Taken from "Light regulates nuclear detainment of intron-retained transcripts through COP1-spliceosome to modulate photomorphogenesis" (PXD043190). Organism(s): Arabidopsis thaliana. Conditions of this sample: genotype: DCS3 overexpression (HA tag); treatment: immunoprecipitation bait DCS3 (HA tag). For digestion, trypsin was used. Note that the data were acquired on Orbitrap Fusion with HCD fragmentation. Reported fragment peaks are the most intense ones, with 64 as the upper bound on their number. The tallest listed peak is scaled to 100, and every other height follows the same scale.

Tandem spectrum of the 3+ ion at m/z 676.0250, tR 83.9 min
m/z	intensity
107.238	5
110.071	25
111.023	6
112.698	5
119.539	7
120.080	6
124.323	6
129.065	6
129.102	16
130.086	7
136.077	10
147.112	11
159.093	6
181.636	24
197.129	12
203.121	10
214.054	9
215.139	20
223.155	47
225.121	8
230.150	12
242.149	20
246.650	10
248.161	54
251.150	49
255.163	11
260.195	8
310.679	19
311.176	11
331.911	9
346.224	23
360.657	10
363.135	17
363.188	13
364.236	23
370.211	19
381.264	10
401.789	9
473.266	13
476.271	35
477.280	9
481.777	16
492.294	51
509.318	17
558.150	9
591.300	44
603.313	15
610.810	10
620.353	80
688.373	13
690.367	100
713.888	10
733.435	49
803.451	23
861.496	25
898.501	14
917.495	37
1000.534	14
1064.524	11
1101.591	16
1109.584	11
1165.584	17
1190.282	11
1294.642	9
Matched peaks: 147.112 (y1), 248.161 (y2), 363.188 (y3), 476.271 (y4), 591.300 (y5), 690.367 (y6), 803.451 (y7), 917.495 (y8), 1064.524 (y9), 1165.584 (y10), 251.150 (b2), 364.236 (b3), 492.294 (b4), 246.650 (b4(2+)), 620.353 (b5), 310.679 (b5(2+)), 733.435 (b6), 861.496 (b7), 481.777 (b8(2+)), 1109.584 (b9), 129.102 (y1-18), 130.086 (y1-17), 230.150 (y2-18), 1000.534 (y9-64), 346.224 (b3-18), 473.266 (b8-17(2+)), 223.155 (a2), 242.149 (int LQ), 363.135 (int TM[+15.9949]N), 370.211 (int LQQ), 110.071 (immonium H)
Best hit: HILQQLQTM[+15.9949]NIVDLDTK - 0.99
Mods: oxidation on M9 | Chemical formula: C87H148N24O29S | Explained intensity: 72% | From protein: Small ribosomal subunit protein eS19x (RPS19C, Q9FNP8) | Location: 103-119 | Organism: Arabidopsis thaliana | Neutral mass: 2025.053 Da | Order not fixed by the main ion series: H1-I2